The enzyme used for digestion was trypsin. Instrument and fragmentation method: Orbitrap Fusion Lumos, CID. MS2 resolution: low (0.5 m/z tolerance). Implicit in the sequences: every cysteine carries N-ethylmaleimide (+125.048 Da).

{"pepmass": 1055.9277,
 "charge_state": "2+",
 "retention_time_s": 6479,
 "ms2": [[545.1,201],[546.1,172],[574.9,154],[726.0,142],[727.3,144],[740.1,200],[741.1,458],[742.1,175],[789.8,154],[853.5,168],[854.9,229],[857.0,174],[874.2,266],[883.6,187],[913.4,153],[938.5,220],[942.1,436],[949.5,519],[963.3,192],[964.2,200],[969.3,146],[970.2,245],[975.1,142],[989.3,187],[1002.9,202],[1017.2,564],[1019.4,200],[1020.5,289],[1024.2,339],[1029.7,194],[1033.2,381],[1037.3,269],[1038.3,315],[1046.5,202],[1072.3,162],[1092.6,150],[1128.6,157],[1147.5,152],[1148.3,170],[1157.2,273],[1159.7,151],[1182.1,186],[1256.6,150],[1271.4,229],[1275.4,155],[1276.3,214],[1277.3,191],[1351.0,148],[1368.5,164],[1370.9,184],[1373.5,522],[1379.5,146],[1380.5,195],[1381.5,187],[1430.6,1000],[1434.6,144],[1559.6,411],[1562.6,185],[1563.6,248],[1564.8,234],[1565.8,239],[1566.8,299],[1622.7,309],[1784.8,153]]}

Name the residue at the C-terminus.
Arginine, i.e. R.

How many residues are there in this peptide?
Residue count: 16.

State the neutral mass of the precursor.
Result 2109.841 Da; calc: (m/z − 1.00728) × 2.

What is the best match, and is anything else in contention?
1. AYEGMEGPQMCCLWSR 99%

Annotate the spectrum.
m/z 1017.2: y6
m/z 1148.3: y7
m/z 1276.3: y8
m/z 1373.5: y9
m/z 1430.6: y10
m/z 1559.6: y11
m/z 874.2: y13^2
m/z 1020.5: y15^2
m/z 963.3: b9
m/z 1277.3: y8 M+1

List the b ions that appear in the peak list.
b9.

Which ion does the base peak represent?
The signal at m/z 1430.6 corresponds to y10, namely the last 10 residues (GPQMCCLWSR), charge 1+.

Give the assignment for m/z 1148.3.
Peak at m/z 1148.3, assigned y7: the last 7 residues (MCCLWSR), charge 1+.

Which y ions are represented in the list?
y6, y7, y8, y9, y10, y11, y13 and y15.